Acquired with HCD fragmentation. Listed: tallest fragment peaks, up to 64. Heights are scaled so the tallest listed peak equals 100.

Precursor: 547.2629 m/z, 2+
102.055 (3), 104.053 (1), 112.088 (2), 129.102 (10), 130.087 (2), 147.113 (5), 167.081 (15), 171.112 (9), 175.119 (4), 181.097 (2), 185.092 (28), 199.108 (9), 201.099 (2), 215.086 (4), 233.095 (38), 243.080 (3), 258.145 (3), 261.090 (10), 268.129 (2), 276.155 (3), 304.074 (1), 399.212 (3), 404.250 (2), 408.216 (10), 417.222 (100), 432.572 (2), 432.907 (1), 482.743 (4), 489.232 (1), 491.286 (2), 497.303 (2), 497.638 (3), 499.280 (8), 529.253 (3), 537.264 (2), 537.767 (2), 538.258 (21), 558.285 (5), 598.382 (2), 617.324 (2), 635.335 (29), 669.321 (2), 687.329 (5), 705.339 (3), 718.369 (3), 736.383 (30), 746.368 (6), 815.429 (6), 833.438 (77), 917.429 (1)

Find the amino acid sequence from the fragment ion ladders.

Since the precursor at m/z 547.2629 has charge 2+, its neutral mass is 1092.511 Da.

Starting from water plus a proton (19.018), the y series reads from the C-terminus:
y1 147.113: +128.095 = K
y2 276.155: +129.042 = E
y3 404.250: +128.095 = K
y4 491.286: +87.036 = S
y6 635.335: +144.049 = tentatively G + S, order unknown
y7 736.383: +101.048 = T
y8 833.438: +97.055 = P
Last y ion to whole peptide (MH+): 260.08 = tentatively E + M, order unknown

Reading, N- to C-terminus: {260.08}PT{144.049}SKEK (unresolved stretches are given as masses).

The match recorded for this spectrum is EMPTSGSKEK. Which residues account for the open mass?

The gap of 260.08 is EM, calculated 260.083.
The gap of 144.049 is SG, calculated 144.053.
Whole peptide: calculated 1092.512 Da, measured 1092.511.

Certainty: confident
Labelled peaks: 417.222 y8^2+, 833.438 y8, 233.095 a2, 736.383 y7, 635.335 y6, 538.258 prec-18^2+, 129.102 y1-18, 408.216 y8-18^2+, 261.090 b2, 199.108 PT internal, 171.112 PT-28 internal, 815.429 y8-18, 558.285 PTSGSK internal, 147.113 y1, 482.743 y9^2+, 258.145 y2-18, 243.080 b2-18, 102.055 a1, 718.369 y7-18, 276.155 y2, 404.250 y3, 181.097 PT-18 internal, 130.087 y1-17, 491.286 y4, 617.324 y6-18, 104.053 imm. M